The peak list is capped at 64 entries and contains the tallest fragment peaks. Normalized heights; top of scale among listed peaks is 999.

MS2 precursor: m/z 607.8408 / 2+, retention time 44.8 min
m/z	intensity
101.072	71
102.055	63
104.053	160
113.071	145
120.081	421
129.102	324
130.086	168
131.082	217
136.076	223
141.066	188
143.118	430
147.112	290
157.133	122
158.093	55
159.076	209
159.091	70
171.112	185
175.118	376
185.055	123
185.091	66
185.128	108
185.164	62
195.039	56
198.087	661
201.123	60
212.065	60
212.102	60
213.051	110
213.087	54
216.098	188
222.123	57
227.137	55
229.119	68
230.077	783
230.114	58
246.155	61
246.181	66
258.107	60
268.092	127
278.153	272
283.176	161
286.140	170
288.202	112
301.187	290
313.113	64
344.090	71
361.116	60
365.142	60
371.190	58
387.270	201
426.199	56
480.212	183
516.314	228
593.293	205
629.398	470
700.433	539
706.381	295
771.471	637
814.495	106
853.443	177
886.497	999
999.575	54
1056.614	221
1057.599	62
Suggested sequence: GTGLDAALEVLR
Conf.: confident
Calculated monoisotopic mass: 1213.6667 Da
Matched intensity: 52%
Bonds covered: 10 of 11
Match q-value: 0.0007
Measured neutral mass: 1213.667 Da
Residues the ladder does not order: G1-T2
Matched peaks: 102.055 (immonium E), 131.082 (a2), 141.066 (b2-H2O), 143.118 (internal-GL-CO), 157.133 (internal-AL-CO), 158.093 (y1-NH3), 159.076 (b2), 171.112 (internal-GL), 175.118 (y1), 185.128 (internal-AL), 198.087 (b3-H2O), 201.123 (internal-LD-CO), 216.098 (b3), 229.119 (internal-LD), 258.107 (internal-DAA), 286.140 (internal-GLD), 288.202 (y2), 371.190 (internal-LDAA), 387.270 (y3), 426.199 (b5-H2O), 516.314 (y4), 629.398 (y5), 700.433 (y6), 771.471 (y7), 886.497 (y8), 999.575 (y9)
Probable co-eluting peptide: DNMFLLSDMK (2+), giving 147.112 (y1), 230.077 (b2), 278.153 (y2), 361.116 (b3), 480.212 (y4), 593.293 (y5), 706.381 (y6), 853.443 (y7)

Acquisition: Sampled organism(s): Prorocentrum donghaiense. Metaproteomic comparison of field-collected cells of the bloom-forming marine dinoflagellate Prorocentrum donghaiense at non-bloom, mid-bloom and late-bloom stages, asking how high biomass growth is sustained under low CO2 and inorganic nutrients. The deposited runs appear to be high-pH fractions of peptide samples. Experimental condition: material: cells (field phytoplankton); setting: coastal sea, dinoflagellate bloom area; extract: tryptic peptides, high-pH reversed-phase fraction. Cleavage enzyme: trypsin. Note that the data were acquired on Q Exactive HF with HCD fragmentation.